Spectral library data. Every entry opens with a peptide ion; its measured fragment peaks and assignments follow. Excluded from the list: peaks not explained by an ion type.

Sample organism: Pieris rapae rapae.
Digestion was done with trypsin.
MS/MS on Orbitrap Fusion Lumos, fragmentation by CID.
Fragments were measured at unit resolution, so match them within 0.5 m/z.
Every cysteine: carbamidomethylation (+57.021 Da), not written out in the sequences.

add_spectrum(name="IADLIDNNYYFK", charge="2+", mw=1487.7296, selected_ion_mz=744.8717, peaks=[(294.05, 119, "y2"), (300.16, 190, "b3"), (385.21, 157, "a4"), (395.05, 56, "b4-H2O"), (413.19, 319, "b4"), (414.17, 43, "b4 iso1"), (457.22, 177, "y3"), (498.28, 149, "a5"), (526.16, 351, "b5"), (527.20, 61, "b5 iso1"), (538.70, 54, "y8 2+"), (620.19, 62, "y4"), (641.24, 77, "b6"), (652.93, 141, "y10 2+"), (688.48, 80, "y11 2+"), (734.27, 115, "y5"), (735.56, 138, "parent-H2O 2+"), (848.29, 122, "y6"), (849.19, 79, "y6 iso1"), (946.26, 52, "y7-NH3"), (963.32, 999, "y7"), (964.24, 535, "y7 iso1"), (1015.39, 99, "b9-NH3"), (1016.49, 60, "b9-NH3 iso1"), (1032.32, 113, "b9"), (1076.36, 477, "y8"), (1077.39, 259, "y8 iso1"), (1178.43, 80, "b10-NH3"), (1189.48, 85, "y9"), (1195.44, 58, "b10"), (1304.51, 154, "y10"), (1305.57, 130, "y10 iso1")])
Est. probability: 99%

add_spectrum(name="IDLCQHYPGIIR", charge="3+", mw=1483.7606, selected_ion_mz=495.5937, peaks=[(229.07, 135, "b2"), (278.24, 82, "y5 2+"), (342.14, 20, "b3"), (359.56, 23, "y6 2+"), (419.66, 84, "y10 3+ or y7-NH3 2+"), (428.33, 40, "y7 2+"), (456.75, 32, "b7-H2O 2+"), (458.17, 38, "y4"), (459.24, 16, "y4 iso1"), (465.86, 142, "b7 2+"), (489.62, 71, "parent-H2O 3+"), (555.30, 245, "y5"), (556.29, 60, "y5 iso1"), (572.43, 217, "y9 2+"), (628.92, 999, "y10 2+"), (677.43, 28, "y11-H2O 2+"), (686.41, 692, "y11 2+"), (718.33, 20, "y6"), (767.16, 27, "b6"), (768.17, 16, "b6 iso1")])
Est. probability: 99%

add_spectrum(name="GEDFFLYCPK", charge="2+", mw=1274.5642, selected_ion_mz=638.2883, peaks=[(244.14, 76, "y2"), (302.00, 118, "b3"), (404.10, 999, "y3"), (421.05, 129, "a4"), (449.06, 346, "b4"), (578.20, 73, "b5-H2O"), (596.15, 333, "b5"), (680.26, 523, "y5"), (709.16, 450, "b6"), (710.11, 152, "b6 iso1"), (827.27, 546, "y6"), (828.30, 292, "y6 iso1"), (854.25, 73, "b7-H2O"), (872.20, 507, "b7"), (873.25, 288, "b7 iso1"), (974.31, 141, "y7"), (975.22, 112, "y7 iso1"), (1089.32, 102, "y8"), (1090.32, 80, "y8 iso1")])
Est. probability: 99%

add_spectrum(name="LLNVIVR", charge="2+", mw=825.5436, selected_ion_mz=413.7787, peaks=[(199.17, 412, "a2"), (227.12, 454, "b2"), (274.14, 161, "y2"), (341.01, 368, "b3"), (387.20, 443, "y3"), (404.79, 533, "parent-H2O 2+"), (600.29, 999, "y5"), (601.30, 252, "y5 iso1")])
Est. probability: 85%